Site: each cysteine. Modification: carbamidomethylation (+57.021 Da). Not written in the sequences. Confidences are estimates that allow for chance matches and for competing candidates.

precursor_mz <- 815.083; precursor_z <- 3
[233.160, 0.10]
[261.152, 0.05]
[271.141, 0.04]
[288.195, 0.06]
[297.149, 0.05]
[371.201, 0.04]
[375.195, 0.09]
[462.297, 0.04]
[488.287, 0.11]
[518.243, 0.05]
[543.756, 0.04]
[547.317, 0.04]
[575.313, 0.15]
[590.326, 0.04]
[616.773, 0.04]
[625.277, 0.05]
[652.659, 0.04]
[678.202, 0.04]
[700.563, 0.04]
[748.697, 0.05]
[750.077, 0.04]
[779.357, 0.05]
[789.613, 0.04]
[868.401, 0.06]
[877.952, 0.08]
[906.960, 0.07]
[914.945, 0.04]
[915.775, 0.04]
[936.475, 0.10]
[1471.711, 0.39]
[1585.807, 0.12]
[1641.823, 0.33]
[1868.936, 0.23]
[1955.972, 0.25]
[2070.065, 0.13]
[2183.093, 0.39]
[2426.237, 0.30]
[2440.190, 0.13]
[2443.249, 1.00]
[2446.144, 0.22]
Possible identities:
1) FINLSGGIGIPYKPDQEPNDIR: highly likely
Calculated mass: 2442.2543 Da; Backbone bonds with an ion: 7 of 21; Observed mass: 2442.227 Da; Residues the ladder does not order: F1-I2, G9-I10, P11-R22
Fragment matches: parent (2443.249) | y20 (2183.093) | y12 (1471.711) | y14 (1641.823) | y18 (1955.972) | y17 (1868.936) | b5 (575.313) | b4 (488.287) | a2 (233.160) | b3 (375.195) | y15(2+) (877.952) | b17-17(2+) (906.960) | a5 (547.317)

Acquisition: Protease for the digest: trypsin.